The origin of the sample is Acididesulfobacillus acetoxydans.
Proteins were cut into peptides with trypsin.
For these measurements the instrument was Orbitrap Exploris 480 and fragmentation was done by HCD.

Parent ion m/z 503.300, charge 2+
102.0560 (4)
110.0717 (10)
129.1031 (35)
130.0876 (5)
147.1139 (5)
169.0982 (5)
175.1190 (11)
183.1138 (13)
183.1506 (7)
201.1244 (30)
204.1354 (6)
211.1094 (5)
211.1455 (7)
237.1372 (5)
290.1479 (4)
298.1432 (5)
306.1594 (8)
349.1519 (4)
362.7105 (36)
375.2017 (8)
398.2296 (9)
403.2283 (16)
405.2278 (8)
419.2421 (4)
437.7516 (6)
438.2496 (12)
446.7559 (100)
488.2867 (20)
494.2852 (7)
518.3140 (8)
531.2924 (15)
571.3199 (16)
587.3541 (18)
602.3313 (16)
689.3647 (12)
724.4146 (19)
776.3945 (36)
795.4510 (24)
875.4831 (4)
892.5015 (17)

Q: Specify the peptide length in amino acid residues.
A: 10 amino acid residues.

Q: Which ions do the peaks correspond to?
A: imm H 110.0717, y1-18 129.1031, y1-17 130.0876, y1 147.1139, internal-PA 169.0982, a2 183.1506, y2 204.1354, b2 211.1455, internal-HV 237.1372, internal-PAH 306.1594, y7^2 362.7105, y4 375.2017, y8^2 398.2296, internal-PAHV 405.2278, b4 419.2421, y9^2 446.7559, y5 488.2867, b5 518.3140, y6 587.3541, y7 724.4146, y8 795.4510, y9-17 875.4831, y9 892.5015

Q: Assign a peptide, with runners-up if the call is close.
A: IPAHVIGNGK, probability 99%
Another precursor seems to contribute: EVSSAQIDR/2 at m/z 502.76, with y1 175.1190, y2 290.1479, y4 531.2924, y5 602.3313, y6 689.3647, y7 776.3945